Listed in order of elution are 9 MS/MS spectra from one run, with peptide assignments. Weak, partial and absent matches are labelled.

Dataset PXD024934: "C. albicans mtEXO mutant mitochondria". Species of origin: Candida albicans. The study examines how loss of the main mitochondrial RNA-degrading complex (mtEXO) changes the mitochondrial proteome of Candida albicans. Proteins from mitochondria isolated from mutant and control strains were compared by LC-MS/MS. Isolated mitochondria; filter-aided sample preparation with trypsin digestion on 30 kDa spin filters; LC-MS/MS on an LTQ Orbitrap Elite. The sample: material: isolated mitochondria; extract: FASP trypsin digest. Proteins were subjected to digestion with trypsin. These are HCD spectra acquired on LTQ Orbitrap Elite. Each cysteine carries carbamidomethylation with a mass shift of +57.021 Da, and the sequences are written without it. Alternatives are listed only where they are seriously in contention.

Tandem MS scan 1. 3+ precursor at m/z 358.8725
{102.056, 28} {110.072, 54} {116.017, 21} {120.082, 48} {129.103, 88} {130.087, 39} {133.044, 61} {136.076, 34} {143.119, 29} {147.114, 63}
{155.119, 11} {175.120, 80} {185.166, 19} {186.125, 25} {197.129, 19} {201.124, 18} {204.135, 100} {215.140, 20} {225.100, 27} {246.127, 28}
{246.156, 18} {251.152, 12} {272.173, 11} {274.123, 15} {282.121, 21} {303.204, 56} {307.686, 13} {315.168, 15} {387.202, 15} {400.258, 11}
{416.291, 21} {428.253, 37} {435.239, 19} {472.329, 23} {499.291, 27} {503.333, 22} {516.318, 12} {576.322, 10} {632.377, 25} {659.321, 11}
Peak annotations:
| m/z | ion |
|---|---|
| 147.114 | y1 |
| 204.135 | y2 |
| 303.204 | y3 |
| 416.291 | y4 |
| 576.322 | y5 |
| 186.125 | b2 |
| 315.168 | b3 |
| 428.253 | b4 |
| 499.291 | b5 |
| 659.321 | b6 |
| 129.103 | y1-18 |
| 130.087 | y1-17 |
| 400.258 | a4 |
| 102.056 | immonium E |
| 133.044 | immonium C(cam) |
First choice: KGELACIVGK
Confidence: firm
Modifications: only the fixed ones | Theoretical neutral mass: 1073.5903 Da | Explained intensity: 49% | Cleavages seen: 8 of 9 | Source protein: Multiple drug resistance-associated protein-like transporter 1 (MLT1, Q5A762)

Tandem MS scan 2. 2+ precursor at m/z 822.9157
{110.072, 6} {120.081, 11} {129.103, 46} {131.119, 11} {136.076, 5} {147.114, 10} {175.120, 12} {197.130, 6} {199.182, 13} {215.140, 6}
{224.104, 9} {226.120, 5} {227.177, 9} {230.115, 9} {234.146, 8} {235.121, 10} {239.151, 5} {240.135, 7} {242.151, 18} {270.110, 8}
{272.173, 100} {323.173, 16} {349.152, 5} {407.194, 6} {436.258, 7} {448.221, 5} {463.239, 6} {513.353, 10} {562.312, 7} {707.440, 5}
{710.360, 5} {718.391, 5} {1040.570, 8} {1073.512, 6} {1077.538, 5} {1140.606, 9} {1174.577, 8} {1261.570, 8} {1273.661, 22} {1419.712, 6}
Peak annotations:
| m/z | ion |
|---|---|
| 147.114 | y1 |
| 234.146 | y2 |
| 1174.577 | y10 |
| 215.140 | b2 |
| 129.103 | y1-18 |
| 197.130 | b2-18 |
| 110.072 | immonium H |
| 120.081 | immonium F |
First choice: LTANAPHQVSNMFSK
Confidence: good
Modifications: none | Theoretical neutral mass: 1643.8090 Da | Explained intensity: 22% | Cleavages seen: 4 of 14 | Source protein: L-type lectin-like domain-containing protein (CAALFM_C207810WA, Q5A2K5)

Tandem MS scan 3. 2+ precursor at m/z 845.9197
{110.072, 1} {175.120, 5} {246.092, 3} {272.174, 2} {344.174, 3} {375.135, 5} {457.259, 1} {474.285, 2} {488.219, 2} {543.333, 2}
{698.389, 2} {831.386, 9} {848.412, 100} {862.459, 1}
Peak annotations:
| m/z | ion |
|---|---|
| 175.120 | y1 |
| 698.389 | y6 |
First choice: TIGYATQEEPPESIR
Confidence: tentative

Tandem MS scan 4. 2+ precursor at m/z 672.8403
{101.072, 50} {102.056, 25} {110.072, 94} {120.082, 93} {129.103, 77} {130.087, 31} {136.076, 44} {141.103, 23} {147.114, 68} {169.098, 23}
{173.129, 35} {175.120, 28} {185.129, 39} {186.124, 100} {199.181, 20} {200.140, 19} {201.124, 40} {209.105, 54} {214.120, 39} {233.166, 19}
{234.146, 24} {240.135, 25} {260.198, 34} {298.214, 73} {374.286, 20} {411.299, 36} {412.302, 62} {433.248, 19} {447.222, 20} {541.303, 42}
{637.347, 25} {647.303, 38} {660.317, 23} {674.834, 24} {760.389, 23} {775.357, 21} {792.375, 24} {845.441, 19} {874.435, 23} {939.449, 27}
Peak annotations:
| m/z | ion |
|---|---|
| 147.114 | y1 |
| 447.222 | y4 |
| 647.303 | y6 |
| 760.389 | y7 |
| 214.120 | b2 |
| 129.103 | y1-18 |
| 130.087 | y1-17 |
| 186.124 | a2 |
| 298.214 | int. LIA |
| 102.056 | immonium E |
First choice: NVEELIAEGNEK
Confidence: good
Modifications: none | Theoretical neutral mass: 1343.6569 Da | Explained intensity: 32% | Cleavages seen: 5 of 11 | Source protein: Large ribosomal subunit protein P2A (RPP2A, Q9HFQ5)

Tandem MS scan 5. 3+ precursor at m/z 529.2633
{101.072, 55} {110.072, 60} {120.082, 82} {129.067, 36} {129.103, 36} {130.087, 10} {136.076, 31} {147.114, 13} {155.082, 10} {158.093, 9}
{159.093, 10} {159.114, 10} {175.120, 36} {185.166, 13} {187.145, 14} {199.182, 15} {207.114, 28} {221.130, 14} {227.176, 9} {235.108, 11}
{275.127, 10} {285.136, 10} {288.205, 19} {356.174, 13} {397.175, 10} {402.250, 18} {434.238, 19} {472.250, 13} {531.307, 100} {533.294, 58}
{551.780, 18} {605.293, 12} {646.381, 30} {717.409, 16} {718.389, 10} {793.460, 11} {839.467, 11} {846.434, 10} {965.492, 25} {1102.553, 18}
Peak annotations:
| m/z | ion |
|---|---|
| 175.120 | y1 |
| 288.205 | y2 |
| 402.250 | y3 |
| 533.294 | y4 |
| 646.381 | y5 |
| 965.492 | y8 |
| 1102.553 | y9 |
| 551.780 | y9^2 |
| 129.067 | b2 |
| 397.175 | b8^2 |
| 158.093 | y1-17 |
| 101.072 | a2 |
| 275.127 | int. HH |
| 285.136 | int. FH |
| 356.174 | int. AFH |
| 110.072 | immonium H |
| 120.082 | immonium F |
First choice: GAAFHHGDFLMNLR
Confidence: firm
Modifications: none | Theoretical neutral mass: 1584.7620 Da | Explained intensity: 54% | Cleavages seen: 9 of 13 | Source protein: Squalene epoxidase ERG1 (ERG1, Q92206)

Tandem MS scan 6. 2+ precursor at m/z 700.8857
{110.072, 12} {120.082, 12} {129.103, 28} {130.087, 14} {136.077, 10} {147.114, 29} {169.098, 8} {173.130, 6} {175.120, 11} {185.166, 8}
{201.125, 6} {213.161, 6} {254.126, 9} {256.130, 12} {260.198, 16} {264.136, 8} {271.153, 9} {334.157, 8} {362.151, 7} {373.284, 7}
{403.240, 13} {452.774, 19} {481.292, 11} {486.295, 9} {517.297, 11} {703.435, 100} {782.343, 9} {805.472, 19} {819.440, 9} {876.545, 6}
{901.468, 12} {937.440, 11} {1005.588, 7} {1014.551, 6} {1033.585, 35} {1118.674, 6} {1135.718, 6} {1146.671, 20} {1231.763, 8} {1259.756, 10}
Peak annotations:
| m/z | ion |
|---|---|
| 147.114 | y1 |
| 486.295 | y4 |
| 901.468 | y8 |
| 1014.551 | y9 |
| 129.103 | y1-18 |
| 130.087 | y1-17 |
| 169.098 | b2-18 |
| 256.130 | b3-18 |
First choice: VSSILTAENPLEK
Confidence: good
Modifications: none | Theoretical neutral mass: 1399.7559 Da | Explained intensity: 21% | Cleavages seen: 4 of 12 | Source protein: DNA-directed RNA polymerase I subunit (CAALFM_C201070WA, Q5AD50)

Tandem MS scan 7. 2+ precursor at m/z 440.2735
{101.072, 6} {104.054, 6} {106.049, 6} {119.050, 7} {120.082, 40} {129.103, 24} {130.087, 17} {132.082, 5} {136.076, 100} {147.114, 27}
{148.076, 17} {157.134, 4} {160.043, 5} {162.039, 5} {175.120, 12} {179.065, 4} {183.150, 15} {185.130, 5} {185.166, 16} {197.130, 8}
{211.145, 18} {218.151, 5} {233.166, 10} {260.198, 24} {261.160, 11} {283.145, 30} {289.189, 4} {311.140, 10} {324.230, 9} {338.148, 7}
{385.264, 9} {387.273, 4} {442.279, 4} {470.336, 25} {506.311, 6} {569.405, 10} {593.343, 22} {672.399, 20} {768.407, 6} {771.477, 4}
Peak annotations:
| m/z | ion |
|---|---|
| 147.114 | y1 |
| 260.198 | y2 |
| 470.336 | y4 |
| 569.405 | y5 |
| 311.140 | b2 |
| 129.103 | y1-18 |
| 130.087 | y1-17 |
| 283.145 | a2 |
| 183.150 | int. PI-28 |
| 197.130 | int. VP |
| 211.145 | int. PI |
| 324.230 | int. PIL |
| 120.082 | immonium F |
| 136.076 | immonium Y |
First choice: YFVPILK
Confidence: good
Modifications: none | Theoretical neutral mass: 878.5266 Da | Explained intensity: 63% | Cleavages seen: 4 of 6 | Source protein: Hch1p (HCH1, A0A1D8PPR5)

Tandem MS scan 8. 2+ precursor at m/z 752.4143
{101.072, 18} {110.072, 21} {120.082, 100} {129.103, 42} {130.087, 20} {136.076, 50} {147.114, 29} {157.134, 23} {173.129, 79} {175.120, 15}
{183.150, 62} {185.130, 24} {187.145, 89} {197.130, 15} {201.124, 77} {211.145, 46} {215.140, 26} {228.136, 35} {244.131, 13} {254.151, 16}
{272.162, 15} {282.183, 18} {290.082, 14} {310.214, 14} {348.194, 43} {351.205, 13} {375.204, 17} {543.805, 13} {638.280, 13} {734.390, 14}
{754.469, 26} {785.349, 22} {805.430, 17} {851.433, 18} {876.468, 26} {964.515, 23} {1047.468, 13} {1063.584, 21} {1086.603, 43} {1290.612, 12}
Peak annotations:
| m/z | ion |
|---|---|
| 147.114 | y1 |
| 851.433 | y8 |
| 964.515 | y9 |
| 1063.584 | y10 |
| 129.103 | y1-18 |
| 130.087 | y1-17 |
| 101.072 | immonium Q |
| 120.082 | immonium F |
First choice: [+42.0106]-STPIVLDQGTGFVK
Confidence: good
Modifications: acetylation on the N-terminus | Theoretical neutral mass: 1502.7981 Da | Explained intensity: 23% | Cleavages seen: 4 of 13 | Source protein: Actin-related protein 2 (ARP2, A0A1D8PTX1)

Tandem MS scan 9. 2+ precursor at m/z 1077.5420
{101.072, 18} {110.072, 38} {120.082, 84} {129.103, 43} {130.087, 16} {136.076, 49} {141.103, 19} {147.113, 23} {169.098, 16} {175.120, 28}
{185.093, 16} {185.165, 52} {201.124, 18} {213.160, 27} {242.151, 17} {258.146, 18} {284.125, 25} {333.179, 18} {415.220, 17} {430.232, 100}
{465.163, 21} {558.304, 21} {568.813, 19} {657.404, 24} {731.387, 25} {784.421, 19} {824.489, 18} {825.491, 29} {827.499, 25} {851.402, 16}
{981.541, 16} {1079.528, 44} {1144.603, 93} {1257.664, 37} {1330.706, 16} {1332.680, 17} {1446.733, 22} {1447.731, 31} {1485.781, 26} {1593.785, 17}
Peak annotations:
| m/z | ion |
|---|---|
| 147.113 | y1 |
| 333.179 | y3 |
| 430.232 | y4 |
| 981.541 | y9 |
| 1330.706 | y12 |
| 213.160 | b2 |
| 415.220 | b4 |
| 129.103 | y1-18 |
| 130.087 | y1-17 |
| 258.146 | y2-18 |
| 185.165 | a2 |
| 284.125 | int. PGE |
| 465.163 | int. SDFD |
| 110.072 | immonium H |
| 120.082 | immonium F |
First choice: IVSDFDFTTFHLSTLPGEK
Confidence: good
Modifications: none | Theoretical neutral mass: 2153.0681 Da | Explained intensity: 44% | Cleavages seen: 7 of 18 | Source protein: Arp2/3 complex 34 kDa subunit (ARC35, Q5AA47)